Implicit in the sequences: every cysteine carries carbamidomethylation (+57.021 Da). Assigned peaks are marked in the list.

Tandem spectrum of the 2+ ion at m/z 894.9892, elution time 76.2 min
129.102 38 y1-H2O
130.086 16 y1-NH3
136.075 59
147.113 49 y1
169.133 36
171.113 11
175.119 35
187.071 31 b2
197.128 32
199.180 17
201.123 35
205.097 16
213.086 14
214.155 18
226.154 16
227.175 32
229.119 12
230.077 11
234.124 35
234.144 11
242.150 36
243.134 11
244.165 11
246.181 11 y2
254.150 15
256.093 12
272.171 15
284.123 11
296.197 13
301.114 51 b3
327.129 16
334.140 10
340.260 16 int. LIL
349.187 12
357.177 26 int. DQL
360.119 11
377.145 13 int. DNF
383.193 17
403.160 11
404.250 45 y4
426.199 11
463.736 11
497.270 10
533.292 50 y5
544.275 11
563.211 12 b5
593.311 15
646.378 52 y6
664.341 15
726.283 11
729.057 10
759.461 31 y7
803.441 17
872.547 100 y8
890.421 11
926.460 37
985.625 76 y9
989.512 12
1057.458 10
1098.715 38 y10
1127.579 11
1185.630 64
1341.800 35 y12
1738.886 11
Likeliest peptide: ADNFDQLILLIESAVK
Probability: 99%
Next best: none
Molecular formula: C81H133N19O26; Theoretical neutral mass: 1787.9669 Da; Share of listed intensity explained: 45%; Cleavages seen: 13 of 15; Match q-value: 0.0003; Taxon: Acetivibrio thermocellus; Measured neutral mass: 1787.964 Da

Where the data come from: Sample details: organism: SEM1b microbial consortium (Ruminiclostridium thermocellum, Coprothermobacter proteolyticus, Methanothermobacter thermautotrophicus and others); material: cells from culture; medium: spruce cellulose medium; time: 13 h. Protein digestion was performed with trypsin. How were the spectra acquired? On Q Exactive, using HCD.